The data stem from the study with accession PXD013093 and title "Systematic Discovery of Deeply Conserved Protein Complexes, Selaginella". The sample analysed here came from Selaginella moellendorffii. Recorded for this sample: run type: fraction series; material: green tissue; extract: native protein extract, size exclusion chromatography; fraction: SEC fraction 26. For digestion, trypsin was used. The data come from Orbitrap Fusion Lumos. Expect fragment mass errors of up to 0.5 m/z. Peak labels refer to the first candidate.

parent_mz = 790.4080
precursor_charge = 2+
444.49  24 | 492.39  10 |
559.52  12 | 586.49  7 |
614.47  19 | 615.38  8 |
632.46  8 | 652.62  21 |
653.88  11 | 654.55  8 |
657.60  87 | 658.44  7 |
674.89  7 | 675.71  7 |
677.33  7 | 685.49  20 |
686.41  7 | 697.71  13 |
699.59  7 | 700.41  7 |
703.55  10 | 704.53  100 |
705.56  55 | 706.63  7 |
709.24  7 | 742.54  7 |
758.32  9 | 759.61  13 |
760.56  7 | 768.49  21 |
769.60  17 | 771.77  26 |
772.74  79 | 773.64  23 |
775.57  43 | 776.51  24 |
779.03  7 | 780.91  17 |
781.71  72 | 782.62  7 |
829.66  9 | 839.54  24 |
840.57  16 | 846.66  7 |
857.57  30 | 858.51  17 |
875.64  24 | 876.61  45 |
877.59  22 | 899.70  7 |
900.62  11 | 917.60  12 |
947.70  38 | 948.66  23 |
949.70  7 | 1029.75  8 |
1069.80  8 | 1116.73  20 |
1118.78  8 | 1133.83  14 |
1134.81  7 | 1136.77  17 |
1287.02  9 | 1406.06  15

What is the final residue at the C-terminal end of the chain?
It is arginine (R).

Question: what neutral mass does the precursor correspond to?
It comes to 1578.801 Da, via (m/z − 1.00728) × 2.

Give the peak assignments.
[(444.49, "y3"), (559.52, "y4"), (759.61, "y6"), (917.60, "y8"), (652.62, "y12^2"), (703.55, "b13^2"), (781.71, "p-H2O^2"), (760.56, "y6 M+1")]

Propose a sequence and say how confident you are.
  YLGLSEASAEDIRR	secure, 99%